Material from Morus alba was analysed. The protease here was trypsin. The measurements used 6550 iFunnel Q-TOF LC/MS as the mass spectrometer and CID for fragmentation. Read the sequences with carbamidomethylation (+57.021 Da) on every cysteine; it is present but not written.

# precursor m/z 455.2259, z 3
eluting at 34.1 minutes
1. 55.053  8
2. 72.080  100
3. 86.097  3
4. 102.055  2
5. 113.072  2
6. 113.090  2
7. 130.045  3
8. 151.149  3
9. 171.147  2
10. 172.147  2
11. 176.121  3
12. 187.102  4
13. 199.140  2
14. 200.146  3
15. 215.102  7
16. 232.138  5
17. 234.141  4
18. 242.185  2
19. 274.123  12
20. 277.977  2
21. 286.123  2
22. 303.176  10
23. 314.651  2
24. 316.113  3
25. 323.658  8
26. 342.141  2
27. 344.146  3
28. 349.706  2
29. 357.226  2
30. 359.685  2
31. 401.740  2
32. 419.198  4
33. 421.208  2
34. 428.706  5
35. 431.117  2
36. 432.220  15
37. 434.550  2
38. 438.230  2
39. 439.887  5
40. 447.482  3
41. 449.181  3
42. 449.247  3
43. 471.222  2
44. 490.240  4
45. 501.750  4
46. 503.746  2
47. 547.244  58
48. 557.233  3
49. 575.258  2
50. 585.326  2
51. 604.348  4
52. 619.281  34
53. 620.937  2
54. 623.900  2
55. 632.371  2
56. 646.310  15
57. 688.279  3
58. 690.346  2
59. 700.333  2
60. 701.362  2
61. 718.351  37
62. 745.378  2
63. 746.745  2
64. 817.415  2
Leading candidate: RFDAEVVDEAGR (0.99)
PTMs: none
Chemical formula: C57H90N18O21
Error: +2.3 ppm
Bonds covered: 8 of 11
Neutral mass: 1362.656 Da
Assigned peaks:
1. 55.053  8 ?
2. 72.080  100 imm(V)
3. 86.097  3 ?
4. 102.055  2 imm(E)
5. 113.072  2 ?
6. 113.090  2 ?
7. 130.045  3 ?
8. 151.149  3 ?
9. 171.147  2 ?
10. 172.147  2 ?
11. 176.121  3 ?
12. 187.102  4 ?
13. 199.140  2 ?
14. 200.146  3 ?
15. 215.102  7 internal VD
16. 232.138  5 y2
17. 234.141  4 ?
18. 242.185  2 ?
19. 274.123  12 y5(2+)
20. 277.977  2 ?
21. 286.123  2 ?
22. 303.176  10 y3
23. 314.651  2 y6-H2O(2+)
24. 316.113  3 internal DAE
25. 323.658  8 y6(2+)
26. 342.141  2 ?
27. 344.146  3 internal VDE
28. 349.706  2 ?
29. 357.226  2 ?
30. 359.685  2 b6(2+)
31. 401.740  2 ?
32. 419.198  4 b3
33. 421.208  2 ?
34. 428.706  5 y8-H2O(2+)
35. 431.117  2 ?
36. 432.220  15 y4
37. 434.550  2 ?
38. 438.230  2 ?
39. 439.887  5 ?
40. 447.482  3 ?
41. 449.181  3 ?
42. 449.247  3 ?
43. 471.222  2 ?
44. 490.240  4 b4
45. 501.750  4 ?
46. 503.746  2 ?
47. 547.244  58 y5
48. 557.233  3 ?
49. 575.258  2 ?
50. 585.326  2 ?
51. 604.348  4 ?
52. 619.281  34 b5
53. 620.937  2 ?
54. 623.900  2 ?
55. 632.371  2 ?
56. 646.310  15 y6
57. 688.279  3 ?
58. 690.346  2 ?
59. 700.333  2 b6-H2O
60. 701.362  2 ?
61. 718.351  37 b6
62. 745.378  2 y7
63. 746.745  2 ?
64. 817.415  2 b7